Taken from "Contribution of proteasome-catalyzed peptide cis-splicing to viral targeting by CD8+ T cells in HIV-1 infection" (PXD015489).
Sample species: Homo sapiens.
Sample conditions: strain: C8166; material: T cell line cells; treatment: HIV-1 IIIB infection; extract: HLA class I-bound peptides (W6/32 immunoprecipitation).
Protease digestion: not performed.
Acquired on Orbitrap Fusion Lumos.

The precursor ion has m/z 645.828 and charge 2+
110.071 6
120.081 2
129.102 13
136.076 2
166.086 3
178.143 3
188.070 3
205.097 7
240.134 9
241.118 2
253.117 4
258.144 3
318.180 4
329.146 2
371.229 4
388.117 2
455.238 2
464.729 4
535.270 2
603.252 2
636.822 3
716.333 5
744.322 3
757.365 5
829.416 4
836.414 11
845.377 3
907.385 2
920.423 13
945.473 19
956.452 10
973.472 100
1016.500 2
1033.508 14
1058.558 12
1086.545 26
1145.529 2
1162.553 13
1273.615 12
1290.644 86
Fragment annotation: 973.472 is b8, 1290.644 is precursor, 945.473 is a8, 1033.508 is y8, 920.423 is y7, 1162.553 is y9, 836.414 is b7, 956.452 is b8-17, 240.134 is b2-18, 205.097 is y1, 110.071 is Imm-H, 757.365 is y6, 318.180 is y2, 371.229 is b3, 636.822 is precursor-18^2, 258.144 is b2, 136.076 is Imm-Y, 455.238 is y3, 535.270 is b9-17^2, 1145.529 is y9-17, 241.118 is b2-17
Peptide call: KEIYTSNHIW [99%]
Modified residues: none | Cleavages seen: 7 of 9 | Measured neutral mass: 1289.641 Da | Order not fixed by the main ion series: T5-N7